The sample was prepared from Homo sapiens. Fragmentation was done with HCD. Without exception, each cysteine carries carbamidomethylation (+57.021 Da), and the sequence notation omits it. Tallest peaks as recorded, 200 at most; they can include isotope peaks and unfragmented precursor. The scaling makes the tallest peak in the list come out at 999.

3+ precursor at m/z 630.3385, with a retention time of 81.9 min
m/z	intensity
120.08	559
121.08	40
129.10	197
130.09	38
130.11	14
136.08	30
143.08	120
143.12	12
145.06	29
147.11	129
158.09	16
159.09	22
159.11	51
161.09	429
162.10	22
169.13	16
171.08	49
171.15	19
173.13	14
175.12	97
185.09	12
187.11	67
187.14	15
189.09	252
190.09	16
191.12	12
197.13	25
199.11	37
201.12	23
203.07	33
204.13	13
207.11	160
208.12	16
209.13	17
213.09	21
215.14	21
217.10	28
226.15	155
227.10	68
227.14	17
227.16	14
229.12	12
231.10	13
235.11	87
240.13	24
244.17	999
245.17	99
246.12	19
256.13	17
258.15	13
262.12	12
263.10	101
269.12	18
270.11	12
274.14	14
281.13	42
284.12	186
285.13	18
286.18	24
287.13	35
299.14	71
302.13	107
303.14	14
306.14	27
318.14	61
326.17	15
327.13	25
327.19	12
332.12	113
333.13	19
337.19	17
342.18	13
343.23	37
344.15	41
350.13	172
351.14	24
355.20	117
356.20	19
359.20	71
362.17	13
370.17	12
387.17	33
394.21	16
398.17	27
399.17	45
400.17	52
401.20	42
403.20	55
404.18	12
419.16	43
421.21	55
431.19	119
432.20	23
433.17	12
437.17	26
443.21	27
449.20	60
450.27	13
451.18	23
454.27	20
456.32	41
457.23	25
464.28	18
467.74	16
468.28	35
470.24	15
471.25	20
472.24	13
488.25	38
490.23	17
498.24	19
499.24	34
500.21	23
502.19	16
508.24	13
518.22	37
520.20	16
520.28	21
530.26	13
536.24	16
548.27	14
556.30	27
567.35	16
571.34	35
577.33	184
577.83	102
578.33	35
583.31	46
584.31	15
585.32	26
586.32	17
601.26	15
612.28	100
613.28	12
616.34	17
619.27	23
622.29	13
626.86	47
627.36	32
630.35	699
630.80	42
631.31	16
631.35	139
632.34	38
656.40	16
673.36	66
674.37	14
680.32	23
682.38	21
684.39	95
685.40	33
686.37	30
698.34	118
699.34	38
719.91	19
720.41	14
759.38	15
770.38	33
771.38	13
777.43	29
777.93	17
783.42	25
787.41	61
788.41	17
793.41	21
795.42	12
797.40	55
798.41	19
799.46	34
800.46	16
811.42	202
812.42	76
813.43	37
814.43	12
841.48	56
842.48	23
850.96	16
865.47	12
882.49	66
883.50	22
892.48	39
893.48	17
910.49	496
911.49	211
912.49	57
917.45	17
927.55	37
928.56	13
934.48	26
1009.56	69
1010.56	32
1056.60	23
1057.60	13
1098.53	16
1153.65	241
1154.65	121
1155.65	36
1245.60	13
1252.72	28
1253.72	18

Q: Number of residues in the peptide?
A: Number of residues: 17.

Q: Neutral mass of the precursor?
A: Mass (neutral) 1887.994 Da, computed as (m/z − 1.00728) × 3.

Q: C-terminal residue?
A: That is lysine (K).

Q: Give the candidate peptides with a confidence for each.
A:
1) TSFDSVVPEKLDDLVPK (prob. 99%)

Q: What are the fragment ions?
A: 244.17 y2; 120.08 imm(F); 161.09 a2; 189.09 b2; 1153.65 y10; 129.10 y1-H2O; 284.12 DSV-H2O internal; 577.33 y10²⁺; 350.13 SFD internal; 207.11 SF-CO internal; 226.15 y2-H2O; 147.11 y1; 1154.65 y10+i; 698.34 PEKLDD internal; 355.20 PEK internal; 332.12 SFD-H2O internal; 302.13 DSV internal; 577.83 y10²⁺+i; 263.10 FD internal; 245.17 y2+i; 235.11 SF internal; 227.10 PE internal; 187.11 SV internal; 318.14 b3-H2O; 449.20 FDSV internal; 159.11 SV-CO internal; 171.08 b2-H2O; 626.86 y11²⁺; 583.31 PEKLD internal; 401.20 DSVV internal; 344.15 LDD internal; 456.32 y4; 121.08 imm(F)+i; 699.34 PEKLDD internal+i; 130.09 y1-NH3; 343.23 y3; 927.55 y8; 199.11 PE-CO internal; 1155.65 y10+2i; 468.28 PEKL internal; 578.33 y10²⁺+2i; 571.34 y5; 799.46 y7; 203.07 DS internal; 627.36 y11²⁺+i; 686.37 y6; 777.43 y14²⁺; 217.10 SF-H2O internal; 1252.72 y11; 443.21 DDLV internal; 437.17 SFDS internal; 457.23 LDDL internal; 197.13 VP internal; 286.18 y5²⁺; 351.14 SFD internal+i; 240.13 EK-H2O internal; 1056.60 y9; 619.27 b6-H2O; 201.12 LD-CO internal; 451.18 b4; 162.10 a2+i; 454.27 VPEK internal; 719.91 y13²⁺; 333.13 SFD-H2O internal+i; 356.20 PEK internal+i; 1253.72 y11+i; 464.28 y8²⁺; 285.13 DSV-H2O internal+i; 337.19 PEK-H2O internal; 227.14 y2-NH3; 777.93 y14²⁺+i; 208.12 SF-CO internal+i; 190.09 b2+i; 850.96 y15²⁺; 520.20 b5-H2O; 800.46 y7+i; 169.13 VP-CO internal; 326.17 VPE internal; 584.31 PEKLD internal+i; 227.16 y2-H2O+i; 303.14 DSV internal+i; 130.11 y1-H2O+i; 720.41 y13²⁺+i; 258.15 EK internal; 928.56 y8+i; 472.24 KLDD internal; 1057.60 y9+i; 229.12 LD internal; 433.17 b4-H2O

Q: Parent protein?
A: Alpha-1,3/1,6-mannosyltransferase ALG2 (ALG2, Q9H553), residues 206 to 222.

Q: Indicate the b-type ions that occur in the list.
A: b2 and b4.

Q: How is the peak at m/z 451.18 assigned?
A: The signal at m/z 451.18 is annotated b4: the first 4 residues (TSFD), charge 1+.

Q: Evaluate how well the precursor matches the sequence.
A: Using the theoretical m/z of 630.3349, one obtains an error of +5.7 ppm.